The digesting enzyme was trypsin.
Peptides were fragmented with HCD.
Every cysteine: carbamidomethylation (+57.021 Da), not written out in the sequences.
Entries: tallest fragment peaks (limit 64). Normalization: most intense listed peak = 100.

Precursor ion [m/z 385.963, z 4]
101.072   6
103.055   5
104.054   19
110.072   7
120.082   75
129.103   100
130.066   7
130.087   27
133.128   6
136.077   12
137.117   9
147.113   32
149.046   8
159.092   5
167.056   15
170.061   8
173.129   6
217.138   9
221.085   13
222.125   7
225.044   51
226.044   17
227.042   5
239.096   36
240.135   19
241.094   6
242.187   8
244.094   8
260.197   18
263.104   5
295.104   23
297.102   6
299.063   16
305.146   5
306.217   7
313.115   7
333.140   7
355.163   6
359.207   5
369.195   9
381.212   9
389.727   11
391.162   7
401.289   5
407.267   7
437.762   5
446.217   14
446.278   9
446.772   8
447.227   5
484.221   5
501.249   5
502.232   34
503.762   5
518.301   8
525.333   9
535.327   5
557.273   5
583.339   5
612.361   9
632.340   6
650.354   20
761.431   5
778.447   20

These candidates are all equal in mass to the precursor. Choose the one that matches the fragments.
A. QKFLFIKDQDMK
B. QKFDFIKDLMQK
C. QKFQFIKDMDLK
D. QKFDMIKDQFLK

Choice D (QKFDMIKDQFLK). Matched ions (b and y): 2 for A, 1 for B, 2 for C and 8 for D.

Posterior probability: 0.99
Fragment matches: a1 (101.07), M immonium (104.05), F immonium (120.08), y1-H2O (129.10), y1-NH3 (130.09), y1 (147.11), b2-NH3 (240.14), y2-H2O (242.19), y2 (260.20), y6-NH3++ (381.21), y6++ (389.73), int DQF (391.16), y3 (407.27), y7-NH3++ (437.76), b4-H2O (501.25), b4-NH3 (502.23), b8++ (503.76), y4-NH3 (518.30), y4 (535.33), y5-H2O (632.34), y5 (650.35), y6-NH3 (761.43), y6 (778.45)